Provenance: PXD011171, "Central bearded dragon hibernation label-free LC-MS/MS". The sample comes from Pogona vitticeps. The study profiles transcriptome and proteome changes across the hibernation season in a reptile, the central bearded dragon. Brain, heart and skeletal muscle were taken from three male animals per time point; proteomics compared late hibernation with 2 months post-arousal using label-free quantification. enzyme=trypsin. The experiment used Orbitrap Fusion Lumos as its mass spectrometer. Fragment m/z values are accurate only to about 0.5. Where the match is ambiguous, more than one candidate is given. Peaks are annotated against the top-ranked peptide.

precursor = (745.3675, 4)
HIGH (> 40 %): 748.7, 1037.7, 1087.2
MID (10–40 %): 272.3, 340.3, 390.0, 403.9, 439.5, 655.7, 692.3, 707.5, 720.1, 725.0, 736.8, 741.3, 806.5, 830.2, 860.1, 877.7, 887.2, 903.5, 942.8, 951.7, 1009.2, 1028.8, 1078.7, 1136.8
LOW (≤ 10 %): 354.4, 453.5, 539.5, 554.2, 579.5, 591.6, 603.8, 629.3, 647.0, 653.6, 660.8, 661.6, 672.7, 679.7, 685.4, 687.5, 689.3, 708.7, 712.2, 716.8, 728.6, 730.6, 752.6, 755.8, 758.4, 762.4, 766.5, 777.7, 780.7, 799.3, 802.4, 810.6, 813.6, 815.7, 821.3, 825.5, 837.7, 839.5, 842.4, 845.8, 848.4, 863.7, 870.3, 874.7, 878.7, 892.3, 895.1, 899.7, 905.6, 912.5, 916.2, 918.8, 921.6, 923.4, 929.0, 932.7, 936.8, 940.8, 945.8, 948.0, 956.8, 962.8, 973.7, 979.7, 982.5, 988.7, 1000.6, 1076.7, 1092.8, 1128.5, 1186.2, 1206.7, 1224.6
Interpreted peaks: 272.3 y2 +PR; 1078.7 y9; 655.7 y12^2 +GSS; 720.1 y13^2 +E; 748.7 y14^2 +G; 830.2 y15^2 +Y; 887.2 y16^2 +N; 951.7 y17^2 +E; 1009.2 y18^2 +D; 1037.7 y19^2 +G; 692.3 y19^3; 1087.2 y20^2 +V; 1136.8 y21^2 +V; 1186.2 y22^2 +V; 707.5 b6; 806.5 b7 +V; 403.9 b7^2; 905.6 b8 +V; 453.5 b8^2; 1206.7 b11 +GDE; 903.5 b25^3; 741.3 prec-18^4; 708.7 b6+i
Proposed sequence: HGVKWVVVGDENYGEGSSREHAALEPR, probability 0.99
Elemental formula: C129H196N40O42
Calculated monoisotopic mass: 2977.4431 Da
Intensity explained: 52%
Bond coverage: 13 of 26
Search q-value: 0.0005
Protein match: Aconitate hydratase, mitochondrial (ACO2, A0A6J0T4R1)
Location: 655-681
Observed mass: 2977.441 Da
Order not shown by the fragments: H1-W5, G16-S18, R19-E25, P26-R27